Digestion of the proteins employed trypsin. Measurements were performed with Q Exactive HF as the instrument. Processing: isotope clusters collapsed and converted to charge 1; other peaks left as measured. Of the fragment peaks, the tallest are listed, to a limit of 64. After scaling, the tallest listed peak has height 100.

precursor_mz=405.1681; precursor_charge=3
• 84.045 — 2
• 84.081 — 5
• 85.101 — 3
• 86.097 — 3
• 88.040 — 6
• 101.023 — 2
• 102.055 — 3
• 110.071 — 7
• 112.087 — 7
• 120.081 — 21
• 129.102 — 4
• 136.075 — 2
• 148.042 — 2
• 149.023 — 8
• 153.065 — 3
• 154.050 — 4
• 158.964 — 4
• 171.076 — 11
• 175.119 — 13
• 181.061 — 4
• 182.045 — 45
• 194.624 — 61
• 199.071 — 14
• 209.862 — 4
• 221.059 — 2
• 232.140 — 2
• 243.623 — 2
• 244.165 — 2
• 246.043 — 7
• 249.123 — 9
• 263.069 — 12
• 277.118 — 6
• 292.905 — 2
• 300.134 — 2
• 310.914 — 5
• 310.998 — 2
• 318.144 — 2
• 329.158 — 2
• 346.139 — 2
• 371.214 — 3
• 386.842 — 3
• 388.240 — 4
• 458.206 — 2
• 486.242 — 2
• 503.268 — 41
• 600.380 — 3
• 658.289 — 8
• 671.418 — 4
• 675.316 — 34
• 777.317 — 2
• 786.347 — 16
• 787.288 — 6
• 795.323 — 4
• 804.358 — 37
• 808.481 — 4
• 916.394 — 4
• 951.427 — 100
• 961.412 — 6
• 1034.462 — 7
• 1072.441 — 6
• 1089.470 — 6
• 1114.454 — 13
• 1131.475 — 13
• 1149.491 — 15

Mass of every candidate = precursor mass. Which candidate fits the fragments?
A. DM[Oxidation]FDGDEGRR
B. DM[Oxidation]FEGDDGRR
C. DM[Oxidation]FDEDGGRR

Best fit: B

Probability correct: 99%
Assignments: y1 at 175.119 | y3 at 388.240 | y3^2+ at 194.624 | y4 at 503.268 | y6 at 675.316 | y7 at 804.358 | y8 at 951.427 | b2 at 263.069 | y3-NH3 at 371.214 | y4-NH3 at 486.242 | y4-NH3^2+ at 243.623 | y6-NH3 at 658.289 | y6-H2O^2+ at 329.158 | y7-H2O at 786.347 | y9-CH4SO at 1034.462 | b2-CH4SO at 199.071 | b3-CH4SO at 346.139 | a1 at 88.040 | internal FE-CO at 249.123 | internal FE at 277.118 | imm. E-H2O at 84.045 | imm. E at 102.055 | imm. R-NH3 at 112.087 | imm. F at 120.081